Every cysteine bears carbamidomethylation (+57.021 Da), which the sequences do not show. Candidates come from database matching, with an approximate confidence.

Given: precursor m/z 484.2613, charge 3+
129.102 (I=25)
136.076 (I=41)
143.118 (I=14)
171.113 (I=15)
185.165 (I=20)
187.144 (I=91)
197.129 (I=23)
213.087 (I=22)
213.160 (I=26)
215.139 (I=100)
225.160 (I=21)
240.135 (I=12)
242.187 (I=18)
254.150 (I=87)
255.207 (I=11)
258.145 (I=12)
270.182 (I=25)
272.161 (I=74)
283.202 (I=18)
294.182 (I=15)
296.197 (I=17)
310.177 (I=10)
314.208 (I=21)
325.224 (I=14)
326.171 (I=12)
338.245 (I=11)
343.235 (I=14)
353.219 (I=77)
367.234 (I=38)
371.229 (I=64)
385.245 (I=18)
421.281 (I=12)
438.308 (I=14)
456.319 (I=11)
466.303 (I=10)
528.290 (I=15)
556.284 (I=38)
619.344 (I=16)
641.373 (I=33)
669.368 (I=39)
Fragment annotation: 136.076 [immonium Y], 294.182 [y(2)], 310.177 [y(5)++], 528.290 [a(5)], 556.284 [b(5)], 619.344 [y(5)], 641.373 [a(6)], 669.368 [b(6)]
Candidates, best first:
- REQAALYPDIKF (confidence 0.90)
Mods: none | Elemental formula: C67H103N17O19 | Matched intensity: 18% | Bonds covered: 4 of 11 | Taxon: Caenorhabditis elegans | Termini: one end was not made by the enzyme | Order not fixed by the main ion series: R1-A5, P8-I10, K11-F12

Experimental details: The sample material stems from Caenorhabditis elegans. Sample conditions: strain: syp-4::ha(ie29); gfp::cosa-1(meIs8); genotype: HA-tagged SYP-4, GFP-tagged COSA-1; material: meiotic nuclei from germline; time: young adult (48 hours after L1); medium: peptone-enriched nematode growth medium with E. coli OP50; treatment: bait: anti-HA antibody (SYP-4::HA); extract: anti-HA immunoprecipitation, in-gel digestion. Cleavage enzyme: chymotrypsin.